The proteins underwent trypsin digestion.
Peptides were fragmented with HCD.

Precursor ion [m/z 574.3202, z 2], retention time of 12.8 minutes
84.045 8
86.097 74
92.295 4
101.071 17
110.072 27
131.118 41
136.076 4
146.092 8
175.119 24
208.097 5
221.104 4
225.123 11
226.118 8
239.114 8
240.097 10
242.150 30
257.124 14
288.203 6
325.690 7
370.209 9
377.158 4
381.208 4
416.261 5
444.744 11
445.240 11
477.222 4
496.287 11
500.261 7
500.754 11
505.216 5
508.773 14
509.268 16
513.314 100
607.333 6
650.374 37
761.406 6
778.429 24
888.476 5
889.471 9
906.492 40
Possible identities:
1. LQQQHPQLR | near certain, 99%
Mods: none
Error: +0.1 ppm
Bond coverage: 7 of 8
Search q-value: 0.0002
Ion assignments: Q-NH3 immonium at 84.05 | L/I immonium at 86.10 | Q immonium at 101.07 | H immonium at 110.07 | y1 at 175.12 | b2-NH3 at 225.12 | internal PQ at 226.12 | b2 at 242.15 | internal QQ at 257.12 | y2 at 288.20 | y5²⁺ at 325.69 | b3 at 370.21 | y6-NH3²⁺ at 381.21 | y3 at 416.26 | y7-NH3²⁺ at 445.24 | y4-NH3 at 496.29 | y8-NH3²⁺ at 509.27 | y4 at 513.31 | y5 at 650.37 | y6-NH3 at 761.41 | y6 at 778.43 | y7-NH3 at 889.47 | y7 at 906.49